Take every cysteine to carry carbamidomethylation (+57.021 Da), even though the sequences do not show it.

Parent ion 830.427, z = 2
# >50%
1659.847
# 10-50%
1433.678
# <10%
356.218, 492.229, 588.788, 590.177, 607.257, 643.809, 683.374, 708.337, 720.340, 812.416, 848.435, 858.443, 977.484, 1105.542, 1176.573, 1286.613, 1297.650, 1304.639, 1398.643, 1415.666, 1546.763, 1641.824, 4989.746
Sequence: ILEQAQEKLDESEK [99%]
Formula: C70H118N18O28 | Intensity explained: 93% | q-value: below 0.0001 | Measured neutral mass: 1658.839 Da
Peak identities:
356.218,b3
492.229,y4
588.788,y10++
607.257,y5
643.809,y11-H2O++
683.374,b6
708.337,y12-H2O++
720.340,y6
812.416,b7
848.435,y7
977.484,y8
1105.542,y9
1176.573,y10
1286.613,y11-H2O
1297.650,b11
1304.639,y11
1415.666,y12-H2O
1433.678,y12
1546.763,y13
1659.847,precursor

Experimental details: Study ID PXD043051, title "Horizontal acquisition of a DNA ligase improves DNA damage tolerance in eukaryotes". Origin (species): Adineta vaga. Experimental condition: material: whole animal soluble protein extract. Enzyme: trypsin. Instrument used: timsTOF Pro.